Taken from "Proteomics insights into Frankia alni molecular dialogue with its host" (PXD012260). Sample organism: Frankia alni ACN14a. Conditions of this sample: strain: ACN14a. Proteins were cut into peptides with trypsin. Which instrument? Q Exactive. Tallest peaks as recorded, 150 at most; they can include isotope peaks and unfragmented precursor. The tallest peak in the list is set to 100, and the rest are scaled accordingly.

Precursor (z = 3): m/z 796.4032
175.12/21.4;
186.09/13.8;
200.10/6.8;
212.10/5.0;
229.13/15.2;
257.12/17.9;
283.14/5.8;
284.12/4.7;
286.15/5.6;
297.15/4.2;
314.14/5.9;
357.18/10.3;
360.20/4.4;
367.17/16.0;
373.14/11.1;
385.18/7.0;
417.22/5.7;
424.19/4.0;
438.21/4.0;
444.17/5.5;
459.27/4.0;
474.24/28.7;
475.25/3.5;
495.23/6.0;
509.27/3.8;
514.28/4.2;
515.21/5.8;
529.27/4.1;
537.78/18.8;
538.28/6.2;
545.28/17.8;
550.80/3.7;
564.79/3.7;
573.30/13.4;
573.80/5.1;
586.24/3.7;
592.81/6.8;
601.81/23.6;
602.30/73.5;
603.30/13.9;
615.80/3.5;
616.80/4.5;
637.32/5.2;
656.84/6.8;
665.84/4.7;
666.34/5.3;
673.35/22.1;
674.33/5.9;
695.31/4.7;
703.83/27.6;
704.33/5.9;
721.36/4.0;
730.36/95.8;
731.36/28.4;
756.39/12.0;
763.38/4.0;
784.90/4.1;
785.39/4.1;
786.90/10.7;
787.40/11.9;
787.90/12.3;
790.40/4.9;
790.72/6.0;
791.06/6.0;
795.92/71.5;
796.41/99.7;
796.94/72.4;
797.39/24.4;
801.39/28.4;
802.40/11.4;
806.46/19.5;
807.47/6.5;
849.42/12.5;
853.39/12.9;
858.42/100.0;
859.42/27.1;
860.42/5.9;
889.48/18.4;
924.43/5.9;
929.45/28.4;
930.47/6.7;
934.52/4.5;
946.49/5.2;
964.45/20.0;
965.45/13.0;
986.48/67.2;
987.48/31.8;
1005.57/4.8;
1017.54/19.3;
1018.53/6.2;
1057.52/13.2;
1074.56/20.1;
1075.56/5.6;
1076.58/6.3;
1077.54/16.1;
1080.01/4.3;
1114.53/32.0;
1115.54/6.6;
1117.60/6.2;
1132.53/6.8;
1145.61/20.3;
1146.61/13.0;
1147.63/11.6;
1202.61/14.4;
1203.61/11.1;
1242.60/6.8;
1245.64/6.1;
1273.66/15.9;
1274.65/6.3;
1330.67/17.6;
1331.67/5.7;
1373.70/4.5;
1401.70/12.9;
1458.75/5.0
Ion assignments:
175.12 → y1
360.20 → y4
417.22 → y5
474.24 → y6
545.28 → y7
602.30 → y8
673.35 → y9
730.36 → y10
801.39 → y11
858.42 → y12
929.45 → y13
986.48 → y14
1057.52 → y15
1114.53 → y16
1242.60 → y18
721.36 → y21²⁺
889.48 → b7
946.49 → b8
1017.54 → b9
509.27 → b9²⁺
1074.56 → b10
537.78 → b10²⁺
1145.61 → b11
573.30 → b11²⁺
1202.61 → b12
601.81 → b12²⁺
1273.66 → b13
637.32 → b13²⁺
1330.67 → b14
665.84 → b14²⁺
1401.70 → b15
1458.75 → b16
229.13 → y2-NH3
286.15 → y3-NH3
529.27 → b10-NH3²⁺
564.79 → b11-NH3²⁺
592.81 → b12-H2O²⁺
656.84 → b14-H2O²⁺
756.39 → b17-H2O²⁺
784.90 → b18-H2O²⁺
849.42 → b20-NH3²⁺
1117.60 → a11
790.40 → precursor-H2O³⁺
790.72 → precursor-NH3³⁺
186.09 → internal GAG
200.10 → internal AGA
257.12 → internal GAGA
538.28 → b10²⁺ iso1
573.80 → b11²⁺ iso1
603.30 → y8 iso1
731.36 → y10 iso1
791.06 → precursor-NH3³⁺ iso1
859.42 → y12 iso1
860.42 → y12 iso2
987.48 → y14 iso1
1018.53 → b9 iso1
1075.56 → b10 iso1
1115.54 → y16 iso1
1146.61 → b11 iso1
1203.61 → b12 iso1
1331.67 → b14 iso1
Top hit: LVRIEYDGAGAGAGAGAGAGAGAGGGGAR
Confidence: high, 90%
Monoisotopic mass: 2386.1738 Da
Share of listed intensity explained: 62%
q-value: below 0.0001
From protein: Probable cytosol aminopeptidase (pepA, Q0RCV5)
Species: Frankia alni
Measured neutral mass: 2386.188 Da
Order not fixed by the main ion series: L1-D7, G26-A28